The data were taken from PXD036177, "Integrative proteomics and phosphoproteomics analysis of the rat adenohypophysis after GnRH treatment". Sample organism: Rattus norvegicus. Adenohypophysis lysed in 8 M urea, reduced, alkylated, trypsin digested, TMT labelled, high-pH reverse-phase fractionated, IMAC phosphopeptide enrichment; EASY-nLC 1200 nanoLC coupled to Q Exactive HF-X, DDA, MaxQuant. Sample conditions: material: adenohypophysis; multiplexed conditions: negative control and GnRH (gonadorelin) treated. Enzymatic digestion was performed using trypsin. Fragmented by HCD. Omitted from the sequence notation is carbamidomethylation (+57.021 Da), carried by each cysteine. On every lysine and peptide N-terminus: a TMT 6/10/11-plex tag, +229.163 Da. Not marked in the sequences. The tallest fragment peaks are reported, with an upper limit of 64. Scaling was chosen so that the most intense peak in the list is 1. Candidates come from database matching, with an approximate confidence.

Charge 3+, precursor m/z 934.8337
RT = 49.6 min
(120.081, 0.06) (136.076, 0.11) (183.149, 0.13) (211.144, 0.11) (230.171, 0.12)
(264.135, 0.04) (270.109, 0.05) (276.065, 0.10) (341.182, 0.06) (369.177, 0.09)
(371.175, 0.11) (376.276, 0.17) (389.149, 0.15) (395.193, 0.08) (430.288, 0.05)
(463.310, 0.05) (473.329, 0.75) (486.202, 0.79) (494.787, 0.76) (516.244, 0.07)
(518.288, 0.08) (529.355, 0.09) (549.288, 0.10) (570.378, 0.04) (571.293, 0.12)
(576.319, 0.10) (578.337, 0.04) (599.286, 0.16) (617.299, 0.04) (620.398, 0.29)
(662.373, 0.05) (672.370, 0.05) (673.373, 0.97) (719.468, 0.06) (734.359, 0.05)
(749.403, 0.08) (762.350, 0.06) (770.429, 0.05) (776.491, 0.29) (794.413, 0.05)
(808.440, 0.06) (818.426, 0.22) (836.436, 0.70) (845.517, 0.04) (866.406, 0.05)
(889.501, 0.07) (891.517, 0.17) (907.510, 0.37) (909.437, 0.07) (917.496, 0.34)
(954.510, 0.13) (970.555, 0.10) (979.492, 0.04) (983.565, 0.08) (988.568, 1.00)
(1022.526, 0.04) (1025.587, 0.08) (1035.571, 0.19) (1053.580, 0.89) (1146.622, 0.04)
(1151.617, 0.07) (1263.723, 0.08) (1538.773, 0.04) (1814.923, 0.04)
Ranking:
1) VQTDPPSVPICDLYPN[Deamidated]GVFPK, firm
Modifications: deamidation on N16 | Formula: C123[13C]8H202N26[15N]2O37S | Theoretical neutral mass: 2801.4715 Da | Intensity explained: 73% | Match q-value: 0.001
Fragment annotation:
y1 +K 376.276
y2 +P 473.329
y3 +F 620.398
y4 +V 719.468
y5 +G 776.491
y6 +N[Deamidated] 891.517
y7 +P 988.568
y7^2+ 494.787
y8^2+ +Y 576.319
b4 673.373
b5 +P 770.429
b7 +PS 954.510
b8 +V 1053.580
b10 +PI 1263.723
b12 +CD 1538.773
b14 +LY 1814.923
y12-NH3^2+ 818.426
b8-H2O 1035.571
a8 1025.587
int. PI-CO 183.149
int. PI 211.144
int. PN[Deamidated]G 270.109
int. CD 276.065
int. PN[Deamidated]GV 369.177
int. PIC 371.175
int. ICD 389.149
int. PICD 486.202
int. PN[Deamidated]GVF 516.244
int. PICDL 599.286
int. PICDLY 762.350
imm(F) 120.081
imm(Y) 136.076
intact tag 230.171